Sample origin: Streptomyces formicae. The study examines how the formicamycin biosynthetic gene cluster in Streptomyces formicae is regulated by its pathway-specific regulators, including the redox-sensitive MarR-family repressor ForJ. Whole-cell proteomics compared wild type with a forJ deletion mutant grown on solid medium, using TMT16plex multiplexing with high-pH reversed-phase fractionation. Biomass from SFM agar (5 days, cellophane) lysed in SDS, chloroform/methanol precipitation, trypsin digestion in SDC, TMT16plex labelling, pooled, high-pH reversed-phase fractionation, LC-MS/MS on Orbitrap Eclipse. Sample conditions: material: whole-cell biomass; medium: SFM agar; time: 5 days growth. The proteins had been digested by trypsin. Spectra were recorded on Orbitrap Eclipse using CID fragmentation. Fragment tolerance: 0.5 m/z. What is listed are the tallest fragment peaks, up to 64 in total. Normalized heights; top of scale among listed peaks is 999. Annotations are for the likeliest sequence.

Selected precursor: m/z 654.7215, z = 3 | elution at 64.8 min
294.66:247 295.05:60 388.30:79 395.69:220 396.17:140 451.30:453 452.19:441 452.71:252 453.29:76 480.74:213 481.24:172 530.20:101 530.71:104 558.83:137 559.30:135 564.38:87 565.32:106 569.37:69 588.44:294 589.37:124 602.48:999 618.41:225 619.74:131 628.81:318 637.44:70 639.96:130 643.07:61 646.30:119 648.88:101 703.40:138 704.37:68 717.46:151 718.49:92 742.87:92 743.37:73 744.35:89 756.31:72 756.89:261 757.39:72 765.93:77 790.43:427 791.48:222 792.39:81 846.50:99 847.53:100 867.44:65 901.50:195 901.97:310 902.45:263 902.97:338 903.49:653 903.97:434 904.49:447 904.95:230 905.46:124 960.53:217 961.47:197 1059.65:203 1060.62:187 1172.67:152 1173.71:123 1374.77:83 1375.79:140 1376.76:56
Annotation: 903.49 -> y5 or b6; 451.30 -> y1; 790.43 -> y4; 588.44 -> y2; 756.89 -> b12++; 452.71 -> b6++ or y5++; 294.66 -> y2++; 618.41 -> b3; 791.48 -> y4 M+1; 395.69 -> y4++; 960.53 -> b7; 480.74 -> b7++; 1059.65 -> y7 or b8; 1172.67 -> b9; 717.46 -> b4; 703.40 -> y3; 558.83 -> y8++; 589.37 -> y2 M+1; 1173.71 -> b9 M+1; 530.20 -> y7++ or b8++; 648.88 -> prec-H2O+++; 846.50 -> b5; 718.49 -> b4 M+1; 1374.77 -> b11; 704.37 -> y3 M+1
Hits: {"[+304.2071]-TIVVEGGVISDHK[+304.2071]": "confident"}
Mods: a TMTpro tag on the N-terminus and a TMTpro tag on K13; Chemical formula: C75[13C]14H150N18[15N]4O26; Theoretical neutral mass: 1961.1443 Da; Observed mass: 1961.143 Da